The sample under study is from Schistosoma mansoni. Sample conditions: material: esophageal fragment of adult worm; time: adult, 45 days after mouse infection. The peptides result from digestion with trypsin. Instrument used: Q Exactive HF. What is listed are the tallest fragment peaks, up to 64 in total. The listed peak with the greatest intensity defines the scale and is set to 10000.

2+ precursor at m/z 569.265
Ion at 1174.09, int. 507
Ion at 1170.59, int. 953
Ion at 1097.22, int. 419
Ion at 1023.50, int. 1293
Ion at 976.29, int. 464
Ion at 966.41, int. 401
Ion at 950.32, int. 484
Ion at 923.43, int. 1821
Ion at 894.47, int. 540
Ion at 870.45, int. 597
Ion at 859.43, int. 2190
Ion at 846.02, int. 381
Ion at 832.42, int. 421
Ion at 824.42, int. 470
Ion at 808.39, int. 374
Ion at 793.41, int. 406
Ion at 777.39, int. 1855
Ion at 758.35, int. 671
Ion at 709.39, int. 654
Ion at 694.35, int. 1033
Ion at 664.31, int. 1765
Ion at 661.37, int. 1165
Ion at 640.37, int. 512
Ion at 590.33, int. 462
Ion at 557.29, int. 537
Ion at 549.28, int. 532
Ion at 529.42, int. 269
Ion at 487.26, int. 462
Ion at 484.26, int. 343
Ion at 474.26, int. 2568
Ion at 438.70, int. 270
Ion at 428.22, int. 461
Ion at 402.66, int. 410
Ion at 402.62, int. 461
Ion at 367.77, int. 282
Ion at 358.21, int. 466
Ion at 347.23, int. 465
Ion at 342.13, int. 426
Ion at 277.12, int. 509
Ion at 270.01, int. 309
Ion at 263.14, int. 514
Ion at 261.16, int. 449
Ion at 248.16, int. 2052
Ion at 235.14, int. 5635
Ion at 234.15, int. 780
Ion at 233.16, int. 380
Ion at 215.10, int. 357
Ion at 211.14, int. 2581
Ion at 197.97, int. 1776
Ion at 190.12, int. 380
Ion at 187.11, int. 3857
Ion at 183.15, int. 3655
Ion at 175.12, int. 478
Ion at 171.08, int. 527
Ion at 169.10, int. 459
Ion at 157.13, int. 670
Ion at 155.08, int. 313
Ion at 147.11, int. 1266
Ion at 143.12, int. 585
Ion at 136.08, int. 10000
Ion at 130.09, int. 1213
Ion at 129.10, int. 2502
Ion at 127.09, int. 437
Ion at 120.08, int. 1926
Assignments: 147.11 y1 +K; 234.15 y2 +S; 347.23 y3 +L; 590.33 y5 +GW; 661.37 y6 +A; 808.39 y7 +M[Oxidation]; 923.43 y8 +D; 215.10 b2 +DV; 129.10 y1-H2O; 130.09 y1-NH3; 859.43 y8-CH4SO; 187.11 a2
Possible sequences:
  DVDM[Oxidation]AGWLSK, secure, 99%
Theoretical neutral mass: 1136.5172 Da; Cleavages seen: 7 of 9; From protein: Putative centaurin alpha (A0A3Q0KKI3)